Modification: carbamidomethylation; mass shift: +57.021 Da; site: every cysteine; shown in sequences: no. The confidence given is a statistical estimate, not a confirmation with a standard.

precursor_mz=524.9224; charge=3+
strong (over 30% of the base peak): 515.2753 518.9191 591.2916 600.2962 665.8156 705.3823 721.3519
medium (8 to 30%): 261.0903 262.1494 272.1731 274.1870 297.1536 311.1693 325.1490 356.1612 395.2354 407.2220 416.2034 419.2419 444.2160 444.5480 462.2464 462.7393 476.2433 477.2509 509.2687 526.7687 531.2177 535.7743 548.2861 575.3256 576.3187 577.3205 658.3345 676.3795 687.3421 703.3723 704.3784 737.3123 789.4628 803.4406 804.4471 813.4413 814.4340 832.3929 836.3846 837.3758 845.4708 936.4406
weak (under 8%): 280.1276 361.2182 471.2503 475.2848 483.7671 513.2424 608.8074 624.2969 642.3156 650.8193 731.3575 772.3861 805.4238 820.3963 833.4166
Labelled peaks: 665.8156 y10^2 | 600.2962 y9^2 | 518.9191 prec-H2O^3 | 591.2916 y9-H2O^2 | 535.7743 y8^2 | 526.7687 y8-H2O^2 | 548.2861 y4 | 676.3795 y5 | 444.2160 y10^3 | 444.5480 y10^3 isotope | 813.4413 y6 | 407.2220 y6^2 | 462.7393 y7-NH3^2 | 462.2464 y7-H2O^2 | 356.1612 b3-H2O | 419.2419 y3 | 471.2503 y7^2 | 513.2424 b8^2
Peptide call: ELMEEQHKEMLR
Confidence: very high
Other candidates: none
Modifications: none
Calculated monoisotopic mass: 1571.7436 Da
Share of listed intensity explained: 35%
Bond coverage: 8 of 11
Residues the ladder does not order: E1-L2, M10-R12

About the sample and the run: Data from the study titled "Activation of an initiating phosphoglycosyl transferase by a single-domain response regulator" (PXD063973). The sample was obtained from Myxococcus xanthus DK 1622. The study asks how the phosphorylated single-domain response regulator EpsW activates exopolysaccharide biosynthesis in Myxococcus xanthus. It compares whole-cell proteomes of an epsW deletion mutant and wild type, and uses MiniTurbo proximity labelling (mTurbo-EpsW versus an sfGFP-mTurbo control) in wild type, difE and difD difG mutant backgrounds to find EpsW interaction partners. Experimental condition: strain: DK1622 background; material: cells. Proteolysis: trypsin. Instrument = Orbitrap Exploris 480; fragmentation = HCD.